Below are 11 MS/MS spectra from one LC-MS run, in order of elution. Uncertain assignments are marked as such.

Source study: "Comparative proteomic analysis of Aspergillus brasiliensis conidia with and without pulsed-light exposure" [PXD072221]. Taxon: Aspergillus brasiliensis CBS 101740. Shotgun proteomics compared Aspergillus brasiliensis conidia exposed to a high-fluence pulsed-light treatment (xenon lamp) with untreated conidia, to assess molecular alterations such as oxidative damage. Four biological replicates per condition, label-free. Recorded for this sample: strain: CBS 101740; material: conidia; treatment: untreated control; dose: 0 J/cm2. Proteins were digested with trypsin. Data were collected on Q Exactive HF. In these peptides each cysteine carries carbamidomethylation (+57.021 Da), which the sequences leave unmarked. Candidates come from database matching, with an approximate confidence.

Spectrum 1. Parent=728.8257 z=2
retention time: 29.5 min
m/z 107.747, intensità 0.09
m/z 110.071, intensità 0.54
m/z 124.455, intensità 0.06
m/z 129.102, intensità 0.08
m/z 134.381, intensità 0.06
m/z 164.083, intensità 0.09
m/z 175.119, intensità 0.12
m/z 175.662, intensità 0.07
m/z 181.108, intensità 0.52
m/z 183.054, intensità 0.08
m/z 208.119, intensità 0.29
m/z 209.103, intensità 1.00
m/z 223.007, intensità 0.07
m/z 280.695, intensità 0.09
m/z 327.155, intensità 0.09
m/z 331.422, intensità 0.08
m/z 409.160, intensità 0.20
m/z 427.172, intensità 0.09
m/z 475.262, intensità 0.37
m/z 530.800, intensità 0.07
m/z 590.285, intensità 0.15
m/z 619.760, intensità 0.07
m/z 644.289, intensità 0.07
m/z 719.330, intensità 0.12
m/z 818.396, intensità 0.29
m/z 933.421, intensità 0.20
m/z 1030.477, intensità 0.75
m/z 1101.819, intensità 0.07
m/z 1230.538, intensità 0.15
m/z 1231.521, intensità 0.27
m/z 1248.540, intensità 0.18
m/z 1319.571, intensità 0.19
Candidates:
1. HAW(+31.99)PDVEDAQTR (90%)
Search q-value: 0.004; Source protein: Nephrocystin 3-like N-terminal domain-containing protein (ASPBRDRAFT_162737, A0A1L9U5M6); Protein positions: 1132-1143; Precursor neutral mass: 1455.637 Da; Stretches of unproven order: A9-T11
Peaks accounted for: [(209.103, "b2"), (1030.477, "y9"), (110.071, "Imm-H"), (181.108, "a2"), (475.262, "y4"), (818.396, "y7"), (1231.521, "y10-NH3"), (933.421, "y8"), (409.160, "b3-H2O"), (1319.571, "y11"), (1248.540, "y10"), (1230.538, "y10-H2O"), (590.285, "y5"), (719.330, "y6"), (175.119, "y1"), (427.172, "b3")]

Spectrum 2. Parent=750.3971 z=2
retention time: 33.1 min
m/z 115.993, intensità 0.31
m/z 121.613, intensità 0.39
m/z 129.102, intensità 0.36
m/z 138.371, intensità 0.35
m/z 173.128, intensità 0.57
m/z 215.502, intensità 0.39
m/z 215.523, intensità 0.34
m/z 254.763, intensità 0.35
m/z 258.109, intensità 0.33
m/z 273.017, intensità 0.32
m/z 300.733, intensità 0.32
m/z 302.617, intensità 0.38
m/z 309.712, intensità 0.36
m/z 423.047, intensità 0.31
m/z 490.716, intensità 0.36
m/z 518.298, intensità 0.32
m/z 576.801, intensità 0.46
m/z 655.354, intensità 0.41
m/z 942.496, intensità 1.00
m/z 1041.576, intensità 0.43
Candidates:
1. SLEQVSSLHETIR with an M+1 precursor (85%)
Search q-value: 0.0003; Source protein: Coatomer subunit alpha (ASPBRDRAFT_196184, A0A1L9UK38); Protein positions: 529-541; Precursor neutral mass: 1498.780 Da (M+1 peak); Stretches of unproven order: S1-Q4, S6-L8, E10-R13
Peaks accounted for: [(942.496, "y8"), (173.128, "a2"), (576.801, "y10-NH3 2+"), (1041.576, "y9"), (655.354, "y5"), (518.298, "y4")]

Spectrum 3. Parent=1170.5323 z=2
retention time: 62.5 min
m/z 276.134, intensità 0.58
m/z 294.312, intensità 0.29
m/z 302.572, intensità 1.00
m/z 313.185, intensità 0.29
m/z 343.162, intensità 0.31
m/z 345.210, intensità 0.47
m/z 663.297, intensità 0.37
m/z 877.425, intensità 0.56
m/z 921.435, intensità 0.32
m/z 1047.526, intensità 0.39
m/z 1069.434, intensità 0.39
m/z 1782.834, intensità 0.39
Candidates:
1. FQQDVDDSDIEGLTISEDANK with an M+1 precursor (60%)
Precursor neutral mass: 2339.050 Da (M+1 peak)
Peaks accounted for: [(276.134, "b2"), (877.425, "y8"), (1047.526, "y10"), (663.297, "y6"), (343.162, "internal QDV")]

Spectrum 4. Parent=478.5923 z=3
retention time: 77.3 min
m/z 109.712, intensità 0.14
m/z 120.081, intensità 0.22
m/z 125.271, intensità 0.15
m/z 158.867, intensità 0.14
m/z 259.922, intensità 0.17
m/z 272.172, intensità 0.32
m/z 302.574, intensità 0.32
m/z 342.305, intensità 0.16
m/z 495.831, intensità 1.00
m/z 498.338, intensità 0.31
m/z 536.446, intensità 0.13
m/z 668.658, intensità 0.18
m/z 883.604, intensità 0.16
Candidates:
1. WLSFANSELLPR with an M+1 precursor (60%)
Precursor neutral mass: 1432.755 Da (M+1 peak)
Peaks accounted for: [(272.172, "y2"), (498.338, "y4"), (120.081, "Imm-F")]

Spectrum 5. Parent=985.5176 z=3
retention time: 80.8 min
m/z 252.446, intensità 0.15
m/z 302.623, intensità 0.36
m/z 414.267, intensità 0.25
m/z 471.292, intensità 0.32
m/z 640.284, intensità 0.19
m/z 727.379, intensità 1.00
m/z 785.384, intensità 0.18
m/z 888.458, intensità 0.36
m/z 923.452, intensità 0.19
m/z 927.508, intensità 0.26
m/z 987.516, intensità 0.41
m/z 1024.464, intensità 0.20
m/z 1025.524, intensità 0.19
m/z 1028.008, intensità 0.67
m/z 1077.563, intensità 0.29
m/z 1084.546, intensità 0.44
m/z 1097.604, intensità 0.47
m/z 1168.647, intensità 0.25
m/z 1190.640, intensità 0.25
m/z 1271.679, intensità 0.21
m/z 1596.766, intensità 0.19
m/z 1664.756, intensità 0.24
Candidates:
1. HIEYLAPPGVLVGCDYAGIVEEVGPAVK with an M+2 precursor (90%)
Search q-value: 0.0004; Source protein: Enoyl reductase (ER) domain-containing protein (ASPBRDRAFT_45465, A0A1L9UES5); Protein positions: 46-73; Precursor neutral mass: 2953.531 Da (M+2 peak); Stretches of unproven order: H1-A6, P7-V10, V12-Y16, G18-I19, V20-V23, P25-K28
Peaks accounted for: [(727.379, "b6"), (1097.604, "y11"), (471.292, "y5"), (1077.563, "b10"), (927.508, "y9"), (1190.640, "b11"), (1168.647, "y12"), (414.267, "y4"), (1271.679, "b12-H2O")]

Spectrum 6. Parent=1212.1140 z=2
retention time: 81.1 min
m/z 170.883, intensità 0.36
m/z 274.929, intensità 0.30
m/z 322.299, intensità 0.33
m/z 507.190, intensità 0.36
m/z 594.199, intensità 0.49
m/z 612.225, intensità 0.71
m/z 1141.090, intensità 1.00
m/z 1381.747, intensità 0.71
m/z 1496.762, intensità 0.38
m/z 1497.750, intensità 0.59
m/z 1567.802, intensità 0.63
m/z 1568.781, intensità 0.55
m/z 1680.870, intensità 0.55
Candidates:
1. QGDAGEALLADAVGPDQINEIVAR with an M+1 precursor (60%)
Precursor neutral mass: 2422.213 Da (M+1 peak)
Peaks accounted for: [(1381.747, "y13"), (612.225, "b7-NH3"), (1567.802, "y15"), (1680.870, "y16"), (1496.762, "y14")]

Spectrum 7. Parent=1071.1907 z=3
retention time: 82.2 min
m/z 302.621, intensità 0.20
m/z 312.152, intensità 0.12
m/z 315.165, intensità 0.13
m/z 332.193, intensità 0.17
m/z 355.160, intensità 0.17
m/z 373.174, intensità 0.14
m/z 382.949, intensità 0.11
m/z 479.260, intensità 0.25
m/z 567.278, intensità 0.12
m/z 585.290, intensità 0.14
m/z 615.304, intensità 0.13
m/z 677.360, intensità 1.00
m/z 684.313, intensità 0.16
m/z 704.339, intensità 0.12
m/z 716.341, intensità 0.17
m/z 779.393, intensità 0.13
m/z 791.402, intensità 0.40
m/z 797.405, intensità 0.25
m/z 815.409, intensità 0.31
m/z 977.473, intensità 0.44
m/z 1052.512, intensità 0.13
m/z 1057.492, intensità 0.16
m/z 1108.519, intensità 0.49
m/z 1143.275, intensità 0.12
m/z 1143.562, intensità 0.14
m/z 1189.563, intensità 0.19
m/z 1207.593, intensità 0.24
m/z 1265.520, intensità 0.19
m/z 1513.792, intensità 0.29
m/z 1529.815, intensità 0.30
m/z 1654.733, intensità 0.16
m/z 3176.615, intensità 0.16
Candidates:
1. EVTPSSTIPLTASDGVTTNMVMWNPTFQGK with an M+2 precursor (85%)
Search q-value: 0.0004; Source protein: Cholesterol oxidase (ASPBRDRAFT_204420, A0A1L9URA2); Protein positions: 932-961; Precursor neutral mass: 3210.550 Da (M+2 peak); Stretches of unproven order: E1-I8, P9-M20, P25-T26, Q28-K30
Peaks accounted for: [(677.360, "y6"), (1108.519, "y9"), (977.473, "y8"), (791.402, "y7"), (815.409, "b8"), (797.405, "b8-H2O"), (479.260, "y4"), (1207.593, "y10"), (1189.563, "y10-H2O"), (332.193, "y3"), (684.313, "b7-H2O"), (585.290, "internal PLTASD"), (315.165, "y3-NH3"), (312.152, "b3-H2O")]

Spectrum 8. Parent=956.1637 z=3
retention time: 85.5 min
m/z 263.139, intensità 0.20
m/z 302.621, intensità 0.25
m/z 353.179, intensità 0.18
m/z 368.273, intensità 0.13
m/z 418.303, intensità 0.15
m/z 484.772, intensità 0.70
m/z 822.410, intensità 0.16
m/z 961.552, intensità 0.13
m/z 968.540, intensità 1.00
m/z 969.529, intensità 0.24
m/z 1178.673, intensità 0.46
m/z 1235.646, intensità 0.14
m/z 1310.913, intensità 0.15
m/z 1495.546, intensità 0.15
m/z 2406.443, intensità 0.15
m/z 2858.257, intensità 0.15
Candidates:
1. VYFYYSLFYEQIAPLPPSPAATVTK with an M+1 precursor (60%)
Precursor neutral mass: 2865.469 Da (M+1 peak)
Peaks accounted for: [(968.540, "y10"), (484.772, "y10 2+"), (1178.673, "y12"), (263.139, "b2")]

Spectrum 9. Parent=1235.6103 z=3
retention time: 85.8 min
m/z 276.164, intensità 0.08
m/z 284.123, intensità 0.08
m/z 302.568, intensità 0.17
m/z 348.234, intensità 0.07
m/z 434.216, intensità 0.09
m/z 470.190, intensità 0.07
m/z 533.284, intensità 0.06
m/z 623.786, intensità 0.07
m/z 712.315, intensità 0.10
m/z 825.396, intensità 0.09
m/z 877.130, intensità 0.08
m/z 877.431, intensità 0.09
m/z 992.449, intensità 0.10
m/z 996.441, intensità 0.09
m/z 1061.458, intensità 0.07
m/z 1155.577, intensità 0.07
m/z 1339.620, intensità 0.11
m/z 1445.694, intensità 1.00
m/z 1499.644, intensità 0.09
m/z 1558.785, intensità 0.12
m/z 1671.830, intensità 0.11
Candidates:
1. FTELLNLTNAEIAPASIGFNSCTLESDNFVCVR with an M+2 precursor (50%)
Precursor neutral mass: 3703.809 Da (M+2 peak)
Peaks accounted for: [(1339.620, "y11"), (996.441, "y8"), (434.216, "y3"), (1499.644, "y12"), (533.284, "y4")]

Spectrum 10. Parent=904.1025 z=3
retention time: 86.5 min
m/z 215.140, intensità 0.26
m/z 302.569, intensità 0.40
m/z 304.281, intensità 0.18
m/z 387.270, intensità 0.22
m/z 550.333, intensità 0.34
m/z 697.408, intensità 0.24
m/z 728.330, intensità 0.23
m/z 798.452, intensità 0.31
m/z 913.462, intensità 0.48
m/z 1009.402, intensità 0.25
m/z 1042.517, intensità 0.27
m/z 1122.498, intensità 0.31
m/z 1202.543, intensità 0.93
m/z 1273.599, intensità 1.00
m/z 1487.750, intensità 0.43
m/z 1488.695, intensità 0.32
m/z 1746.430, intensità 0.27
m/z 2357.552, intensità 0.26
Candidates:
1. AVYWSESGELVTLACEDTFYVLR with an M+2 precursor (90%)
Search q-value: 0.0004; Source protein: Coatomer subunit beta' (ASPBRDRAFT_51863, A0A1L9UWZ5); Protein positions: 468-490; Precursor neutral mass: 2709.286 Da (M+2 peak); Stretches of unproven order: A1-L10, V11-L13, V21-R23
Peaks accounted for: [(1273.599, "y10"), (1202.543, "y9"), (913.462, "y7"), (550.333, "y4"), (798.452, "y6"), (1122.498, "b10"), (1042.517, "y8"), (215.140, "internal TL"), (697.408, "y5"), (387.270, "y3")]

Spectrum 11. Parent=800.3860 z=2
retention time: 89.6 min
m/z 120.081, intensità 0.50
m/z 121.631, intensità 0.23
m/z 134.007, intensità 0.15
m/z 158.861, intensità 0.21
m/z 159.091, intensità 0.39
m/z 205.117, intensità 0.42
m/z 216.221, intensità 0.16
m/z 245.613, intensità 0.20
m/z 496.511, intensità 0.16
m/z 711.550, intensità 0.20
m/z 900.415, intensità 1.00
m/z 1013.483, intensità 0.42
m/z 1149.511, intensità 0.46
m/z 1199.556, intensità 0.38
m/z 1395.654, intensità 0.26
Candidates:
1. EASLWLGPTGDVFSV plus a sodium ion in place of a proton (+21.982 Da), site not determined (40%)
Precursor neutral mass: 1598.757 Da
Peaks accounted for: [(900.415, "y9"), (120.081, "Imm-F"), (1149.511, "b11"), (1013.483, "y10"), (205.117, "y2"), (159.091, "Imm-W"), (1199.556, "y11"), (1395.654, "b13")]